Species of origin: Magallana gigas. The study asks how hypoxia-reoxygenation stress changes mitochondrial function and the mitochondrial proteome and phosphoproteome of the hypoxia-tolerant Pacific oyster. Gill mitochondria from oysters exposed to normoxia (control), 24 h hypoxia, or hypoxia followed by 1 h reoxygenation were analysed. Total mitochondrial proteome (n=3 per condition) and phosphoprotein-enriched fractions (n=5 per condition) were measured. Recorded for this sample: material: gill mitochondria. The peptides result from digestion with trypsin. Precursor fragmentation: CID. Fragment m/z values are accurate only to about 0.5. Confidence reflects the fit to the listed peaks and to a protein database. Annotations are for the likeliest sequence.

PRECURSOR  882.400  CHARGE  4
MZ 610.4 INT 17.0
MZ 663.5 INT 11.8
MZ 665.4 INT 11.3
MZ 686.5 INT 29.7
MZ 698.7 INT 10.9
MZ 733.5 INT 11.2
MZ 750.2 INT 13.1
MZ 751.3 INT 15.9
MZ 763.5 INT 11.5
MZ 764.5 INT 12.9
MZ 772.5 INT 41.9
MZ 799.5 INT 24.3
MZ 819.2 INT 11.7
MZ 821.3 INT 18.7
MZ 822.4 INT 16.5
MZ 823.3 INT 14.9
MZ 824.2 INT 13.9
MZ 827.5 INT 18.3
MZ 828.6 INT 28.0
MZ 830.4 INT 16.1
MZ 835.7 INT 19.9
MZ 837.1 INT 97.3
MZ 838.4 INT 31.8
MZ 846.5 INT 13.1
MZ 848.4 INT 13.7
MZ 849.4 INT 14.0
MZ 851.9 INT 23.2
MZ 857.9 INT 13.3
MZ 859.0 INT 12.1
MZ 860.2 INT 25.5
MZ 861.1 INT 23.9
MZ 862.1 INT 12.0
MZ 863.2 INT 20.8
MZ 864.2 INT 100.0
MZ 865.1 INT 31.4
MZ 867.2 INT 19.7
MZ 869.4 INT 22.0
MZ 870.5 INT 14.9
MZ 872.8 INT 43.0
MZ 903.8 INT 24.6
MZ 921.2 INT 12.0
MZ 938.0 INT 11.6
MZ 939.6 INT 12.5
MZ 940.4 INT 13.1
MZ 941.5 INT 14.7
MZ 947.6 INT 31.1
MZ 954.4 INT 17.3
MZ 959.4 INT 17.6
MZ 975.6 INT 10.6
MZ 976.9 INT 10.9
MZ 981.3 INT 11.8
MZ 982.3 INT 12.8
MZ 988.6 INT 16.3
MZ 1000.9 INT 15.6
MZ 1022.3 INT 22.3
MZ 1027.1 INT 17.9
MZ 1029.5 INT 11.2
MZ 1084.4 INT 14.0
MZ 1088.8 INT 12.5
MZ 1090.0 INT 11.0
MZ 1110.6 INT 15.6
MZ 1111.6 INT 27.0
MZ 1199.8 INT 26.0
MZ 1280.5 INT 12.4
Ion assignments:
y_6	686.5
y_7	799.5
b_6	665.4
ID: TSSFLEPAEGLGEDSTVN[Deamidated]M[Oxidation]DNNSESVIPQGAWK
Conf.: less likely
Alternative assignments: TSSFLEPAEGLGEDSTVNM[Oxidation]DNN[Deamidated]SESVIPQGAWK (less likely); TSSFLEPAEGLGEDSTVNM[Oxidation]DN[Deamidated]NSESVIPQGAWK (less likely)